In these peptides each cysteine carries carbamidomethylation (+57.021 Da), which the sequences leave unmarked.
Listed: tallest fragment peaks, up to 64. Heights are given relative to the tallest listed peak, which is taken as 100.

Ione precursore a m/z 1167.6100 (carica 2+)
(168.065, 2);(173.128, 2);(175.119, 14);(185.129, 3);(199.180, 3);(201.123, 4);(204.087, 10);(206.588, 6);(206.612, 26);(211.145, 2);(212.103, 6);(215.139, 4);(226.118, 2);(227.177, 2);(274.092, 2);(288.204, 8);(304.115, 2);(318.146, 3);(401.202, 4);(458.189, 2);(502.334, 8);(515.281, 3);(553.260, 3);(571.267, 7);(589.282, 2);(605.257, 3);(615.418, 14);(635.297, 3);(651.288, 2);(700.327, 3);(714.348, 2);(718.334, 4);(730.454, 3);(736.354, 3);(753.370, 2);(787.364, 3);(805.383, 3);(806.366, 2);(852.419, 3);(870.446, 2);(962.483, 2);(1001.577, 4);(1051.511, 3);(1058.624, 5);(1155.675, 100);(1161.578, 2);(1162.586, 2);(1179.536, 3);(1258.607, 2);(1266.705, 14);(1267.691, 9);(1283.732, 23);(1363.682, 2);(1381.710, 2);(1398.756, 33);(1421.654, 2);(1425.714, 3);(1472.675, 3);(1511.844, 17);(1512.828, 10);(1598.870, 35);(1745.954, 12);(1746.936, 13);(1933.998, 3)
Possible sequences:
- LATDSTFSLDQPGGTLDLTLIR	secure, 99%
PTMs: none | Calculated monoisotopic mass: 2333.2115 Da | Error: -2.6 ppm | Protein match: Transcription intermediary factor 1-beta (TRIM28, Q13263) | Protein positions: 723-744 | Organism: Homo sapiens | Precursor neutral mass: 2333.205 Da
Assignments:
1155.675 → y11
1598.870 → y15
1398.756 → y13
1283.732 → y12
1511.844 → y14
175.119 → y1
1266.705 → y12-NH3
615.418 → y5
1745.954 → y16
502.334 → y4
288.204 → y2
571.267 → b6-H2O
212.103 → int(PGG)
1058.624 → y10
718.334 → b7-H2O
401.202 → b4
201.123 → int(SL)
215.139 → int(TL)
805.383 → b8-H2O
1051.511 → b10
185.129 → b2
199.180 → int(LI-CO)
1179.536 → b11
1933.998 → y18
730.454 → y6
736.354 → b7
226.118 → int(QP)
1381.710 → y13-NH3
589.282 → b6
227.177 → int(LI)
1258.607 → b12-H2O
304.115 → int(TDS)
173.128 → int(SL-CO)

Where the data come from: Taxonomy: Homo sapiens. Sample details: strain: OVISE; material: cultured cells; genotype: ARID1A mutant with tet-inducible wild-type ARID1A; treatment: vehicle (DMSO); time: 96 h; medium: RPMI 1640 with 10% fetal calf serum. Acquired with HCD fragmentation.